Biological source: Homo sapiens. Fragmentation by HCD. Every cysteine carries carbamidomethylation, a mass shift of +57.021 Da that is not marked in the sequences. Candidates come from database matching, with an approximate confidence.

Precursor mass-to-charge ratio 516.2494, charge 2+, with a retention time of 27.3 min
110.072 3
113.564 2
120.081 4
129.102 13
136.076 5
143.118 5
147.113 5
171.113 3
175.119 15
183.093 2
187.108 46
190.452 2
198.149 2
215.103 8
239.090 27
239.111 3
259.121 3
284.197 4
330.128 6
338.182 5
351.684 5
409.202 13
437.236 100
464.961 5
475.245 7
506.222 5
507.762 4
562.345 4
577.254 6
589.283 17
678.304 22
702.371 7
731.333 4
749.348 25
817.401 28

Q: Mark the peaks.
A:
ion	m/z
y1	175.119
y2	338.182
y3	475.245
y4	589.283
y5	702.371
y5^2	351.684
y6	817.401
y6^2	409.202
b2	215.103
b3	330.128
a2	187.108
imm H	110.072
imm Y	136.076

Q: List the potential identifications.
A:
1. DVDLNHYR	very high, 99%

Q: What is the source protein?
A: Protein phosphatase 1 regulatory subunit 7 (PPP1R7, Q15435), residues 80 to 87.

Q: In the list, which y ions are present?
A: y1, y2, y3, y4, y5 and y6.

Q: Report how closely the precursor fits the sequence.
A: The calculated m/z is 516.2489, so the error is +1.0 ppm.

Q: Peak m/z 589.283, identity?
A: At m/z 589.283: y4, corresponding to the last 4 residues (NHYR), charge 1+.